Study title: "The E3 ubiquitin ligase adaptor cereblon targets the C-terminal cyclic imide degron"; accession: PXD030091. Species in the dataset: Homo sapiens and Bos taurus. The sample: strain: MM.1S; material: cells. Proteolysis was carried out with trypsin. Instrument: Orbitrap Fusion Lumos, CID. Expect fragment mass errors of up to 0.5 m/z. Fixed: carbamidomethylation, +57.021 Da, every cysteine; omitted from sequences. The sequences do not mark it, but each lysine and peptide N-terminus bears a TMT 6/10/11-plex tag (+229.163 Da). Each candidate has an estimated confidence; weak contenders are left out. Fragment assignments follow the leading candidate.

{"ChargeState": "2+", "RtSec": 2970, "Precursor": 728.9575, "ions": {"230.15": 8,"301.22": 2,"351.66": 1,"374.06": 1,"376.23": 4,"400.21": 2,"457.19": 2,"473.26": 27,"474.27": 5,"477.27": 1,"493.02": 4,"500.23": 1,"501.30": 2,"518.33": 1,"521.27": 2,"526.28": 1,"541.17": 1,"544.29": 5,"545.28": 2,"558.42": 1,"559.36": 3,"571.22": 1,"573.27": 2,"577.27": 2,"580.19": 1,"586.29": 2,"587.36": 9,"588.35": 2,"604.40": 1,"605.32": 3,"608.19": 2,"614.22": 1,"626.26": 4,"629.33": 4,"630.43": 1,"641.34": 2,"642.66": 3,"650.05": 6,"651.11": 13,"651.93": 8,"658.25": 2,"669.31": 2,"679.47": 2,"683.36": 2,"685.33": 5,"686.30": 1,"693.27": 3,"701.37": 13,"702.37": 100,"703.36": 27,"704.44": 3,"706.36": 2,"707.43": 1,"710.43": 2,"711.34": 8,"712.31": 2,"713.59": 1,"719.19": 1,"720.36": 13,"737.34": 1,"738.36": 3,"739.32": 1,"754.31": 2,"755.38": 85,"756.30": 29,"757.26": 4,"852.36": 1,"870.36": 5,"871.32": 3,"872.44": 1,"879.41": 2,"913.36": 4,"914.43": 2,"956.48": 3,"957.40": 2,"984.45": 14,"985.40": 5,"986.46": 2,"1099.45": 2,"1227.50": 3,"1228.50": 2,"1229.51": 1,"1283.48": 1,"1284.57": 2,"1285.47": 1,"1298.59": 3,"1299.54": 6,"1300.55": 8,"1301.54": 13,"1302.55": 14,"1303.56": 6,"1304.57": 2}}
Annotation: 702.37 -> b2 | 755.38 -> y5 | 756.30 -> y5 isotope | 473.26 -> y2 | 703.36 -> b2 isotope | 984.45 -> b5 | 587.36 -> b1 | 985.40 -> b5 isotope | 544.29 -> y3 | 474.27 -> y2 isotope | 870.36 -> y6 | 685.33 -> b2-NH3 | 376.23 -> y1 | 913.36 -> b4 | 956.48 -> a5 | 871.32 -> y6 isotope | 738.36 -> y5-NH3 | 559.36 -> a1 | 658.25 -> y4 | 588.35 -> b1 isotope | 545.28 -> y3 isotope | 914.43 -> b4 isotope | 739.32 -> y5-NH3 isotope | 686.30 -> b2-NH3 isotope
Potential peptides:
1. KDPNAPK - confident
Molecular formula: C57[13C]12H116N13[15N]3O17; Explained intensity: 61%; Bond coverage: 6 of 6; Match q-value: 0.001; Residues whose order the peaks leave open: none